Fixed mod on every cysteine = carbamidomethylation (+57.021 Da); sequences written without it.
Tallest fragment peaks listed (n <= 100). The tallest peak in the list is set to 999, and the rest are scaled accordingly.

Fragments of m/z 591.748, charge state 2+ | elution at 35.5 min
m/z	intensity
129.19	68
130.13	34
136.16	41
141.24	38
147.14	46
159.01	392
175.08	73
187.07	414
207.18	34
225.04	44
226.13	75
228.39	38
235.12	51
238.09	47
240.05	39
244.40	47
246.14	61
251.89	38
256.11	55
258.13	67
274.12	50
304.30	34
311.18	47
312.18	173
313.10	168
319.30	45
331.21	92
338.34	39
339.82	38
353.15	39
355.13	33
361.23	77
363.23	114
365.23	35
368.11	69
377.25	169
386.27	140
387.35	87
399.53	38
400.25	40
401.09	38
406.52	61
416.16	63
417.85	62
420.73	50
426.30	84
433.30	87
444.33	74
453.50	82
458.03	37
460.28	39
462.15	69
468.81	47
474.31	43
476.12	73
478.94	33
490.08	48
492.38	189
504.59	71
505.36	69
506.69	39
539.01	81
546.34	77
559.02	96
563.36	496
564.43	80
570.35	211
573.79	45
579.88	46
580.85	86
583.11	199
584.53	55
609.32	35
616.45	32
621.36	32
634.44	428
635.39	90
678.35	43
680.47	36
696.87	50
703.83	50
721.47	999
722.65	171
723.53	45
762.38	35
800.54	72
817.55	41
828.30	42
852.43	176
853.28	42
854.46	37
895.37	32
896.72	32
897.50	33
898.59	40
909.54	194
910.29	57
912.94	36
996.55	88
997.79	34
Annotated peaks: y3 +MAR at 377.25, y4 +D at 492.38, y5 +A at 563.36, y6 +A at 634.44, y7 +S at 721.47, y8 +M at 852.43, y9 +G at 909.54, y10 +S at 996.55, b2 +DA at 187.07, b3 +S at 274.12, b4 +G at 331.21, y4-H2O at 474.31, y5-NH3 at 546.34, y6-H2O at 616.45, b3-H2O at 256.11, b5-H2O at 444.33, a2 at 159.01, prec-H2O^2 at 583.11, y5 iso1 at 564.43, y6 iso1 at 635.39, y7 iso1 at 722.65, y8 iso1 at 853.28
Possible peptides:
#1 DASGMSAADMAR: confident, 99%
Modified residues: none; Formula: C44H75N15O19S2; Calculated monoisotopic mass: 1181.4805 Da; Share of listed intensity explained: 50%; Bonds covered: 8 of 11; Neutral mass: 1181.481 Da; Order not shown by the fragments: D1-A2, M10-R12

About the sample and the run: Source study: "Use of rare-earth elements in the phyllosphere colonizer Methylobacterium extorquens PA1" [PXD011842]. Origin (species): Methylorubrum extorquens PA1. Sample details: strain: PA1; material: bacterial cells. Protein digestion was performed with trypsin. Setup: Orbitrap Fusion, HCD. Fragment tolerance: 0.5 m/z.